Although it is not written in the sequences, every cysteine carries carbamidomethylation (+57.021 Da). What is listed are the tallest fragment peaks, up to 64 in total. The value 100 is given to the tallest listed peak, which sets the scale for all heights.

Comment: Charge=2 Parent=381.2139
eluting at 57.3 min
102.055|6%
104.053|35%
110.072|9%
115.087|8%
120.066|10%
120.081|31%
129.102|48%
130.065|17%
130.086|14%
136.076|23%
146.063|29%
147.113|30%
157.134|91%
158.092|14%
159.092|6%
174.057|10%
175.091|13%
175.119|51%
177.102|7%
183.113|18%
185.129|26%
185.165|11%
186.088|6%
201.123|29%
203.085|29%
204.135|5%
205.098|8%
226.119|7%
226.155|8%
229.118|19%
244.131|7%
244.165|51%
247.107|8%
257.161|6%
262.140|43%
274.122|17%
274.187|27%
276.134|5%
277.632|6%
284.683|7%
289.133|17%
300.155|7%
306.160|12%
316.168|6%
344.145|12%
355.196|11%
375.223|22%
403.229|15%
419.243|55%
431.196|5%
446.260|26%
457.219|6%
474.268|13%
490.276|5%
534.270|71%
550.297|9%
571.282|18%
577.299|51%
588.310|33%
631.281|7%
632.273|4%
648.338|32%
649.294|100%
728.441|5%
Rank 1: LAMALDK
Confidence in the match: very high
Other possibilities: -
PTMs: none | Molecular formula: C33H60N8O10S | Calculated monoisotopic mass: 760.4153 Da | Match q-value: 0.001 | Observed mass: 760.413 Da | Order not shown by the fragments: none
Peaks accounted for:
102.055|6% unassigned
104.053|35% M immonium
110.072|9% unassigned
115.087|8% unassigned
120.066|10% unassigned
120.081|31% unassigned
129.102|48% y1-H2O
130.065|17% unassigned
130.086|14% y1-NH3
136.076|23% unassigned
146.063|29% unassigned
147.113|30% y1
157.134|91% a2
158.092|14% unassigned
159.092|6% unassigned
174.057|10% unassigned
175.091|13% unassigned
175.119|51% unassigned
177.102|7% unassigned
183.113|18% unassigned
185.129|26% b2
185.165|11% unassigned
186.088|6% unassigned
201.123|29% unassigned
203.085|29% unassigned
204.135|5% unassigned
205.098|8% unassigned
226.119|7% unassigned
226.155|8% unassigned
229.118|19% unassigned
244.131|7% y2-H2O
244.165|51% unassigned
247.107|8% unassigned
257.161|6% unassigned
262.140|43% y2
274.122|17% int. AMA
274.187|27% unassigned
276.134|5% unassigned
277.632|6% unassigned
284.683|7% unassigned
289.133|17% unassigned
300.155|7% int. ALD
306.160|12% unassigned
316.168|6% b3
344.145|12% unassigned
355.196|11% unassigned
375.223|22% y3
403.229|15% unassigned
419.243|55% unassigned
431.196|5% int. MALD
446.260|26% y4
457.219|6% unassigned
474.268|13% unassigned
490.276|5% unassigned
534.270|71% unassigned
550.297|9% unassigned
571.282|18% unassigned
577.299|51% y5
588.310|33% unassigned
631.281|7% unassigned
632.273|4% unassigned
648.338|32% y6
649.294|100% unassigned
728.441|5% unassigned

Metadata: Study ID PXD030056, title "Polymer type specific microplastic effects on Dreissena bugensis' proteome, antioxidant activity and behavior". Sample organism: Dreissena rostriformis bugensis. Digestive gland lysed in urea/thiourea/CHAPS buffer, sonicated, reduced, alkylated and trypsin-digested in solution; nano-LC on PepMap C18 (50 cm) with 170 min gradient; Q Exactive HF-X data-dependent acquisition, top 15. Sample details: material: digestive gland. Proteolytic enzyme: trypsin. The mass spectrometer used for acquisition was Q Exactive HF-X.